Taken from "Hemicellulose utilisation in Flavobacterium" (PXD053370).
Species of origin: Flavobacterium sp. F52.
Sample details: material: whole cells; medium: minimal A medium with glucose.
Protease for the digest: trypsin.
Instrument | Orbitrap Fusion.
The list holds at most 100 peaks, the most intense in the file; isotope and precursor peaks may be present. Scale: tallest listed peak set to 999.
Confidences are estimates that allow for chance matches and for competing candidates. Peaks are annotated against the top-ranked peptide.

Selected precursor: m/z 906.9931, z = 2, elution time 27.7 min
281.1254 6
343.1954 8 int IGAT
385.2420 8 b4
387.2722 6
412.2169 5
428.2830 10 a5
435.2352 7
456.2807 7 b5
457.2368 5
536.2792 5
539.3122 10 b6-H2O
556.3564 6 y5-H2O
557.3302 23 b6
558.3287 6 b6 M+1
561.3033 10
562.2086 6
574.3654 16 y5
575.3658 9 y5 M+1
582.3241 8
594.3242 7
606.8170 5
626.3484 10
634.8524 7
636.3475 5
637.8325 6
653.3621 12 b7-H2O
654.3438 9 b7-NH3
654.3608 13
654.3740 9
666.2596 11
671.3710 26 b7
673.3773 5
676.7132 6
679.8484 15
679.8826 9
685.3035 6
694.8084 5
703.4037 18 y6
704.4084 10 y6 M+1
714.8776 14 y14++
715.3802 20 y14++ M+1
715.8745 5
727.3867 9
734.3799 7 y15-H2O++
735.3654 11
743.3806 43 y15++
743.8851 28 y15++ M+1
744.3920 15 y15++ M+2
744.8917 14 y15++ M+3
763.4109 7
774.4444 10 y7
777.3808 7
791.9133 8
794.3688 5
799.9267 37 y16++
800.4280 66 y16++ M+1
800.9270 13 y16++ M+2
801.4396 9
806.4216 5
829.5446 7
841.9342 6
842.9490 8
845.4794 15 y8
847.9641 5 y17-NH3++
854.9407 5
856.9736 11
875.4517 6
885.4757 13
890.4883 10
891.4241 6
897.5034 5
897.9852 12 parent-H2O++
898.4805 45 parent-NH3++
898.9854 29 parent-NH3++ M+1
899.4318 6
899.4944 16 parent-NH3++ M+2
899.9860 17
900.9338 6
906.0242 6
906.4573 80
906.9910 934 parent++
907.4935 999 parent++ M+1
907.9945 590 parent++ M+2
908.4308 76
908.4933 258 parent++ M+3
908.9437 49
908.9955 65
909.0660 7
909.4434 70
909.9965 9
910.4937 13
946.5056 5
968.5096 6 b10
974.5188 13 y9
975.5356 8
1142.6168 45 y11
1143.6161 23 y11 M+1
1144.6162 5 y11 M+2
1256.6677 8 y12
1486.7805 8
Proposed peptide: TLIGATNPAEAAEGTIRK
Certainty: high
Competing matches: none close
Modified residues: none; Error: -1.4 ppm; Bond coverage: 11 of 17; Precursor neutral mass: 1811.972 Da